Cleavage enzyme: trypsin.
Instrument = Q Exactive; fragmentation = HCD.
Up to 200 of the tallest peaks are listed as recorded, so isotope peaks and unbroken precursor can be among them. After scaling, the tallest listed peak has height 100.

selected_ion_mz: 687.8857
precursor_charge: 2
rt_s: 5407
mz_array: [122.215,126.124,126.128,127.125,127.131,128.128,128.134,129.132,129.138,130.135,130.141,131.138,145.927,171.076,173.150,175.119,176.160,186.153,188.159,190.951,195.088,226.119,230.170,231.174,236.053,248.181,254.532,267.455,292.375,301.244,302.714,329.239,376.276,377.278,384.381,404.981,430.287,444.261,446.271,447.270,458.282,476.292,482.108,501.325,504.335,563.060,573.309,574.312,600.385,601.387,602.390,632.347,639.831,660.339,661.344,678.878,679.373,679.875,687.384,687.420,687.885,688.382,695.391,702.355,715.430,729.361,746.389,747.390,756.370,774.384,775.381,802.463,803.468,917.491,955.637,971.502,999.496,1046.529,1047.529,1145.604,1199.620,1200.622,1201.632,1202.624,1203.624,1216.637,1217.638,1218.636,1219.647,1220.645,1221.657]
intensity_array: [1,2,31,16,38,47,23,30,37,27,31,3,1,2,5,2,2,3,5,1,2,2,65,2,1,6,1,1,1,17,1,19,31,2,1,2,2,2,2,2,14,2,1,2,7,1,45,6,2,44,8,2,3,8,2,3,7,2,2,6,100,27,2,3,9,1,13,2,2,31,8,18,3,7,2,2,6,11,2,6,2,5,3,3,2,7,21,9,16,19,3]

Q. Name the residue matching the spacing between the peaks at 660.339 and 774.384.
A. The match is asparagine (N): gap 114.045, residue mass 114.043.

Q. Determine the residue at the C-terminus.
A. The residue is lysine (K).

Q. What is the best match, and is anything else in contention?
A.
* [TMT6plex]-VEDSNPQK[TMT6plex], 99%

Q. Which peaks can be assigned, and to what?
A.
126.124: reporter ion
126.128: reporter ion
127.125: reporter ion
127.131: reporter ion
128.128: reporter ion
128.134: reporter ion
129.132: reporter ion
129.138: reporter ion
130.135: reporter ion
130.141: reporter ion
131.138: reporter ion
226.119: int. PQ
230.170: cleaved tag
231.174: cleaved tag M+1
301.244: a1
329.239: b1
376.276: y1
377.278: y1 M+1
430.287: a2
458.282: b2
504.335: y2
573.309: b3
574.312: b3 M+1
601.387: y3
602.390: y3 M+1
632.347: a4
660.339: b4
661.344: b4 M+1
678.878: precursor-H2O²⁺
679.373: precursor-NH3²⁺
679.875: precursor-NH3²⁺ M+1
687.885: precursor²⁺
688.382: precursor²⁺ M+1
715.430: y4
746.389: a5
747.390: a5 M+1
756.370: b5-H2O
774.384: b5
775.381: b5 M+1
802.463: y5
803.468: y5 M+1
917.491: y6
971.502: a7
999.496: b7
1046.529: y7
1047.529: y7 M+1

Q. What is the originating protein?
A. Thymocyte nuclear protein 1 (THYN1, Q9P016), residues 35 to 42.

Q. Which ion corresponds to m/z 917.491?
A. m/z 917.491 is labelled y6, which refers to the last 6 residues (DSNPQK), charge 1+.

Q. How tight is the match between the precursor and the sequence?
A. +0.9 ppm, based on a calculated m/z of 687.8851.